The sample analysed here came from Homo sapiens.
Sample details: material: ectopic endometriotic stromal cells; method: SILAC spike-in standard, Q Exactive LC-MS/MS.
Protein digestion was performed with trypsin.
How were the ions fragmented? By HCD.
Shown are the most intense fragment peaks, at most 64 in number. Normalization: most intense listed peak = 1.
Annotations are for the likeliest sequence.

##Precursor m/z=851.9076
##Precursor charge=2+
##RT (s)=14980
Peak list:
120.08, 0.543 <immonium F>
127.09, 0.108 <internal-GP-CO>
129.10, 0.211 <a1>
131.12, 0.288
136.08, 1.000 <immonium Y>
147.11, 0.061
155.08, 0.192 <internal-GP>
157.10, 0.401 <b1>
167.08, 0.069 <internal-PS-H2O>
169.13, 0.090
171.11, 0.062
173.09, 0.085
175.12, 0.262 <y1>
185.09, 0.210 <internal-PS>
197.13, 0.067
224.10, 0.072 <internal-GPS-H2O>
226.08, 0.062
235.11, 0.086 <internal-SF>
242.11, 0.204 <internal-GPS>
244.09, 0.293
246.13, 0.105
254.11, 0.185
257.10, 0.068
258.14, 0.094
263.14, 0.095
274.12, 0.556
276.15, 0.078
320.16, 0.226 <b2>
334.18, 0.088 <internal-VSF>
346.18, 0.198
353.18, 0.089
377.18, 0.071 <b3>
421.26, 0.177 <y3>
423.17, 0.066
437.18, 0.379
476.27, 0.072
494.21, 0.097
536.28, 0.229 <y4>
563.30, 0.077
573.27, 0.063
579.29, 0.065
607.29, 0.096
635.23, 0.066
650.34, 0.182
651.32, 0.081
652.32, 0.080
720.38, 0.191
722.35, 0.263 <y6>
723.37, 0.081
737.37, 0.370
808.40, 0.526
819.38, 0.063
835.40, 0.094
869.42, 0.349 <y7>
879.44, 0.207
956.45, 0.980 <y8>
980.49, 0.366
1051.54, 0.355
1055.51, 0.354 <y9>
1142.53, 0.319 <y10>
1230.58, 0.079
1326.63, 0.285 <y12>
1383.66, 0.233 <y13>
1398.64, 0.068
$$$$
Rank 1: [+43.0058]-LYGPSSVSFADDFVR (prob. 99%)
PTMs: carbamylation on the N-terminus | Monoisotopic mass: 1701.7999 Da | Intensity explained: 53% | Bonds covered: 11 of 14 | Protein: Serpin H1 (SERPINH1, P50454) | Location: 134-148 | Species: Homo sapiens | Precursor neutral mass: 1701.801 Da